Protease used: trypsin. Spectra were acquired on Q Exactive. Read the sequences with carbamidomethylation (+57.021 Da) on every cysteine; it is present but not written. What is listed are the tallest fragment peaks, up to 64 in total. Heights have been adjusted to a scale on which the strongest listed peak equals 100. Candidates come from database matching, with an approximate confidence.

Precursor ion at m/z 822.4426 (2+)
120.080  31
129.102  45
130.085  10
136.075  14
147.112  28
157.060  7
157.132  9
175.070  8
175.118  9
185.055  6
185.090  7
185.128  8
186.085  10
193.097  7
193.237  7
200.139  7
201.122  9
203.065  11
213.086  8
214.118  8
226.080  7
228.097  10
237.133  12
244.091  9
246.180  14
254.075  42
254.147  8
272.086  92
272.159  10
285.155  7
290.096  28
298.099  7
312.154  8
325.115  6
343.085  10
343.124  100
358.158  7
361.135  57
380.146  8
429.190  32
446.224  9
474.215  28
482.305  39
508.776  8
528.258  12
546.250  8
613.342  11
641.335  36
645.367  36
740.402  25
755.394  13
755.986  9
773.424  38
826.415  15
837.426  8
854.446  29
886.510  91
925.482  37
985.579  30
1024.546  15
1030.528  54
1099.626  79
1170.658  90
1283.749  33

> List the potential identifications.
DSSALANVLQYHVVK (very high)

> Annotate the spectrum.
{"b4-H2O+": 343.124, "b3-H2O+": 272.086, "y7+": 886.510, "y10+": 1170.658, "y9+": 1099.626, "b4+": 361.135, "y1-H2O+": 129.102, "y4+": 482.305, "y6+": 773.424, "y5+": 645.367, "y11+": 1283.749, "y8+": 985.579, "y1+": 147.112, "b5+": 474.215, "b3+": 290.096, "imm. Y": 136.075, "y2+": 246.180, "HV internal": 237.133, "b2+": 203.065, "y1-NH3+": 130.085, "AN internal": 186.085, "SAL internal": 272.159, "a5+": 446.224, "AL-CO internal": 157.132, "AL internal": 185.128, "NV internal": 214.118, "SAL-H2O internal": 254.147, "a2+": 175.070, "ANV internal": 285.155, "b2-H2O+": 185.055}

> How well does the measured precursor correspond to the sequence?
The calculated m/z equals 822.4412; accordingly, the error equals +1.7 ppm.